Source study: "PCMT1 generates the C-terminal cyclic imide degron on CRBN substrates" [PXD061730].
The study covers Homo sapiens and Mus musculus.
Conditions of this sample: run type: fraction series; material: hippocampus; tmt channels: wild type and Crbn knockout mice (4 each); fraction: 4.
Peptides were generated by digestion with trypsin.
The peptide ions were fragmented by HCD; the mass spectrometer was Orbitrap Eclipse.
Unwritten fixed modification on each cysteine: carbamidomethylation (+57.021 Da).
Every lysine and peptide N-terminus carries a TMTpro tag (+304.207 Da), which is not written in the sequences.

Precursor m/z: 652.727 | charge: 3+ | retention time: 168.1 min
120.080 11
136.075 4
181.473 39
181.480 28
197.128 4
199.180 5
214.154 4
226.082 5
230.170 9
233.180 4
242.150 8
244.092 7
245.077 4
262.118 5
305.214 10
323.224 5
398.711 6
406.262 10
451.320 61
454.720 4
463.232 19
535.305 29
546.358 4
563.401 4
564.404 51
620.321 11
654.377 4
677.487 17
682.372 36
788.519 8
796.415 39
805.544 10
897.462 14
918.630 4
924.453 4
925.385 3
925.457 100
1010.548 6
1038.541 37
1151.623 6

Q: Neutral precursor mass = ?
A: The neutral mass is 1955.159 Da, from (m/z − 1.00728) × 3.

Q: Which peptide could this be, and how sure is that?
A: TEFNELIQLLK, probability 0.99

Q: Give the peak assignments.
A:
- 120.080: immonium F
- 214.154: int(IQ-CO)
- 226.082: int(NE-H2O)
- 242.150: int(IQ)
- 244.092: int(NE)
- 262.118: int(FN)
- 305.214: cleaved tag
- 406.262: b1
- 451.320: y1
- 535.305: b2
- 564.404: y2
- 654.377: a3
- 677.487: y3
- 682.372: b3
- 788.519: y4-NH3
- 796.415: b4
- 805.544: y4
- 897.462: a5
- 918.630: y5
- 925.457: b5
- 1010.548: a6
- 1038.541: b6
- 1151.623: b7